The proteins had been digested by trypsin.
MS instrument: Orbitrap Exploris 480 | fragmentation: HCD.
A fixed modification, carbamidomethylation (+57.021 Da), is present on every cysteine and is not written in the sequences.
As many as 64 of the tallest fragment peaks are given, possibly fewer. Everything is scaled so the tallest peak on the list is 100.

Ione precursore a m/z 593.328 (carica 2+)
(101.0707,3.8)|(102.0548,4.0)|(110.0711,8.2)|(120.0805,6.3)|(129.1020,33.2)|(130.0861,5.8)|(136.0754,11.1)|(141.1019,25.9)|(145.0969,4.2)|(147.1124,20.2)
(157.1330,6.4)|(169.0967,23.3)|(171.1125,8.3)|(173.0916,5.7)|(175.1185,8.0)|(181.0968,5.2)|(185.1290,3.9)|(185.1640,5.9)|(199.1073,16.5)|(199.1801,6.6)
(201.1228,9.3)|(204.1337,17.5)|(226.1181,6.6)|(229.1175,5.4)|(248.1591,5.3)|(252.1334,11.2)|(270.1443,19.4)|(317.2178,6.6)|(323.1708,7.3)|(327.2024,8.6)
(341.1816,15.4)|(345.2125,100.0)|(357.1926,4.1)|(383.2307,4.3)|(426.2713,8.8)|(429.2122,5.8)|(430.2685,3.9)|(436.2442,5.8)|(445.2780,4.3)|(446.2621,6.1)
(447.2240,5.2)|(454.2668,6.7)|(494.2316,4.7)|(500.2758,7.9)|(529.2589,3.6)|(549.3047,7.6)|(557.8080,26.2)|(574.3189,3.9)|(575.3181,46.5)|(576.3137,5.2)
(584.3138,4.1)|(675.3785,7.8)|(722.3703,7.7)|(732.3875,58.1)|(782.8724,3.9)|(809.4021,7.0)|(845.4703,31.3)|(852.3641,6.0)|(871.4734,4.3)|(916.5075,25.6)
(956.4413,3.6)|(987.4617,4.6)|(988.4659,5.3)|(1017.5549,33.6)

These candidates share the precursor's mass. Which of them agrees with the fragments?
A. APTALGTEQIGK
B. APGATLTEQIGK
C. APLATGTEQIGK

Result: A, APTALGTEQIGK. b and y ions matched in the spectrum: 14 for A, 10 for B and 11 for C.

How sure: 99%
Explained peaks:
imm(Q) 101.0707
imm(E) 102.0548
y1-H2O 129.1020
y1-NH3 130.0861
a2 141.1019
int. TA-CO 145.0969
y1 147.1124
int. AL-CO 157.1330
b2 169.0967
int. LG 171.1125
int. TA 173.0916
int. PT-H2O 181.0968
int. AL 185.1290
int. PT 199.1073
y2 204.1337
b3-H2O 252.1334
b3 270.1443
y3 317.2178
b4-H2O 323.1708
b4 341.1816
int. PTAL 383.2307
a5 426.2713
y4 445.2780
b5 454.2668
y10-H2O++ 500.2758
y11++ 557.8080
y5 574.3189
y7 732.3875
y8 845.4703
y9 916.5075
y10 1017.5549